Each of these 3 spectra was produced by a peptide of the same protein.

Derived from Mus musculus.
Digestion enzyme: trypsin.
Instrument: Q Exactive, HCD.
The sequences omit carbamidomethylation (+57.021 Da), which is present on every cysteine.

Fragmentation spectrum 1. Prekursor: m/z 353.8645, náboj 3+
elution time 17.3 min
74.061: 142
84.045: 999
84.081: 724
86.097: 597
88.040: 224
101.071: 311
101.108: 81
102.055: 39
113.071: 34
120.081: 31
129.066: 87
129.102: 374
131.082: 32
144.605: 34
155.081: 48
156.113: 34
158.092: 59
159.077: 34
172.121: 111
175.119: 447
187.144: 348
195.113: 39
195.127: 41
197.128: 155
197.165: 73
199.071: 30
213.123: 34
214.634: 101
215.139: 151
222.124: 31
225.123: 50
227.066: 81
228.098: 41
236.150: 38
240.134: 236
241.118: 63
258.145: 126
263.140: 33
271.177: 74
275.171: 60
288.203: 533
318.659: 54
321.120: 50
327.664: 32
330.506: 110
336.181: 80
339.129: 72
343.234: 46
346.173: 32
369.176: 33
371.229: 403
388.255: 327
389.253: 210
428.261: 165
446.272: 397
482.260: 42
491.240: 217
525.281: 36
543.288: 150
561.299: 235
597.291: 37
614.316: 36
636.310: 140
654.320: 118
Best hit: KEIQN(deam)GTLR [near certain, 99%]
Peak annotations:
immonium T: 74.061
immonium E-H2O: 84.045
immonium K-NH3: 84.081
immonium L/I: 86.097
immonium Q: 101.071
a(1): 101.108
immonium E: 102.055
internal GT-CO: 131.082
y(2)^2+: 144.605
y(1)-NH3: 158.092
internal GT: 159.077
y(1): 175.119
internal TL-CO: 187.144
y(3)^2+: 195.127
internal TL-H2O: 197.128
y(4)-H2O^2+: 214.634
internal TL: 215.139
b(2)-H2O: 240.134
b(2)-NH3: 241.118
b(2): 258.145
y(2)-NH3: 271.177
y(2): 288.203
y(6)-H2O^2+: 336.181
a(3): 343.234
b(3): 371.229
y(3): 389.253
y(4)-H2O: 428.261
y(4): 446.272
b(4)-NH3: 482.260
y(5)-H2O: 543.288
y(5): 561.299
b(5)-NH3: 597.291
b(5): 614.316

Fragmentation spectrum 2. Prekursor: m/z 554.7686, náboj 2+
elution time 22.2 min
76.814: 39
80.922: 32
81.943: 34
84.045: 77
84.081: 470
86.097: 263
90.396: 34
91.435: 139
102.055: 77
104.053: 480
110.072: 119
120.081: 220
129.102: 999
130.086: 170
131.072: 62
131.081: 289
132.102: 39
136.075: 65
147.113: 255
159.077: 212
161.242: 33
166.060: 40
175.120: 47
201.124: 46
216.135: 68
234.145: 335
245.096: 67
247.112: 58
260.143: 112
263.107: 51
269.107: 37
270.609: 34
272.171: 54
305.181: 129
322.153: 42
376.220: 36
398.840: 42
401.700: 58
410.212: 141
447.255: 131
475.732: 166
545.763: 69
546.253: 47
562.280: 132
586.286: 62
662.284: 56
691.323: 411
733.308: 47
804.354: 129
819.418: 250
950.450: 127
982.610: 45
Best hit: SAMKEDAAASK [near certain, 99%]
Peak annotations:
immonium E-H2O: 84.045
immonium K-NH3: 84.081
immonium E: 102.055
immonium M: 104.053
y(1)-H2O: 129.102
y(1)-NH3: 130.086
a(2): 131.081
y(1): 147.113
b(2): 159.077
y(2)-H2O: 216.135
y(2): 234.145
internal MK: 260.143
y(3): 305.181
y(4): 376.220
y(8)-NH3^2+: 401.700
y(8)^2+: 410.212
y(5): 447.255
y(9)^2+: 475.732
parent-H2O^2+: 545.763
parent-NH3^2+: 546.253
y(6): 562.280
b(6): 662.284
y(7): 691.323
b(7): 733.308
b(8): 804.354
y(8): 819.418
y(9): 950.450

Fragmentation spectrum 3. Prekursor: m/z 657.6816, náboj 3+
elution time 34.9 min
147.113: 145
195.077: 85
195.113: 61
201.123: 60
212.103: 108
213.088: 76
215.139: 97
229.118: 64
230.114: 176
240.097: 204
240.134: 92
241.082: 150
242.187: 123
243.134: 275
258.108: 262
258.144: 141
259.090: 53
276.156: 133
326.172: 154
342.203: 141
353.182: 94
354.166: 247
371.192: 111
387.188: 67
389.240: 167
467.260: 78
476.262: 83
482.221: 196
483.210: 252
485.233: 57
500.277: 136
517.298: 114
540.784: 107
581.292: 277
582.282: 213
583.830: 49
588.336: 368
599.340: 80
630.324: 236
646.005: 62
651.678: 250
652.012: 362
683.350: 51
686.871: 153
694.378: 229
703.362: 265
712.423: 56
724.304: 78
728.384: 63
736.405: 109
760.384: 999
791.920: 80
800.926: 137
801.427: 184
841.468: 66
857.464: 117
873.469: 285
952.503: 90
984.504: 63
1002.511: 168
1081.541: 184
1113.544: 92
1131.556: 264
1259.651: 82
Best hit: QEIEVLKEEIGN(deam)AQLEK [near certain, 99%]
Peak annotations:
y(1): 147.113
internal EV-CO: 201.123
internal EI-CO: 215.139
internal EV: 229.118
a(2): 230.114
b(2)-H2O: 240.097
b(2)-NH3: 241.082
internal LK: 242.187
internal EI: 243.134
b(2): 258.108
y(2)-H2O: 258.144
y(2): 276.156
internal IEV: 342.203
b(3)-H2O: 353.182
b(3)-NH3: 354.166
b(3): 371.192
internal KEE: 387.188
y(3): 389.240
b(8)-H2O^2+: 476.262
b(4)-H2O: 482.221
b(4)-NH3: 483.210
y(4)-NH3: 500.277
y(4): 517.298
b(9)-H2O^2+: 540.784
b(5)-H2O: 581.292
b(5)-NH3: 582.282
y(5): 588.336
y(11)^2+: 630.324
parent-H2O^3+: 651.678
parent-NH3^3+: 652.012
b(12)-H2O^2+: 683.350
y(12)^2+: 686.871
b(6)-H2O: 694.378
y(6): 703.362
y(13)^2+: 736.405
y(7): 760.384
y(14)-H2O^2+: 791.920
y(14)^2+: 800.926
y(14)^2+ isotope: 801.427
y(15)^2+: 857.464
y(8): 873.469
b(8)-NH3: 952.503
y(9)-H2O: 984.504
y(9): 1002.511
b(9)-NH3: 1081.541
y(10)-H2O: 1113.544
y(10): 1131.556
y(11): 1259.651

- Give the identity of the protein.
  Kinectin (Ktn1, Q61595).

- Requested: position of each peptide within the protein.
  KEIQNGTLR (65-73), SAMKEDAAASK (345-355), QEIEVLKEEIGNAQLEK (839-855).

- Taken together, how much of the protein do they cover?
  Together they cover 37 out of 1327 residues (3%).